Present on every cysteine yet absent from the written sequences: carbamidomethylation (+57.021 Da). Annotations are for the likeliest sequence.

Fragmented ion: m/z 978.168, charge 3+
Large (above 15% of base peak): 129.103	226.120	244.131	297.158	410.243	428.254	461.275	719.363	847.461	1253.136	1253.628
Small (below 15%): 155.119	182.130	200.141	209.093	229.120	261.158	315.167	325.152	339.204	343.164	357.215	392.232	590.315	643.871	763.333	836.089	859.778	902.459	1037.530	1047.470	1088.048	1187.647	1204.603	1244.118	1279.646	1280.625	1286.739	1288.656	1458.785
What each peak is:
428.254	b4
1253.628	y22^2 13C
129.103	y1-H2O
1253.136	y22^2
410.243	b4-H2O
244.131	y2-NH3
461.275	y4
847.461	y7
719.363	y6
1288.656	y23^2
315.167	int DKA
1244.118	y22-H2O^2
1458.785	y13
339.204	b3-H2O
357.215	b3
1286.739	y11
229.120	b2
261.158	y2
590.315	y5
643.871	y11^2
1187.647	y10
200.141	int KA
1279.646	y23-H2O^2
1204.603	y21^2
Likeliest peptide: IDKAPSFTSQDFHGDVNLLKEESLNK (confidence 90%)
Theoretical neutral mass: 2931.4614 Da
Species: Homo sapiens
Order taken from the database: I1-D2, S6-H13, G14-D15, N17-L19, S23-L24, N25-K26

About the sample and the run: The analysed material came from Homo sapiens. The digesting enzyme was trypsin. Fragmentation by HCD.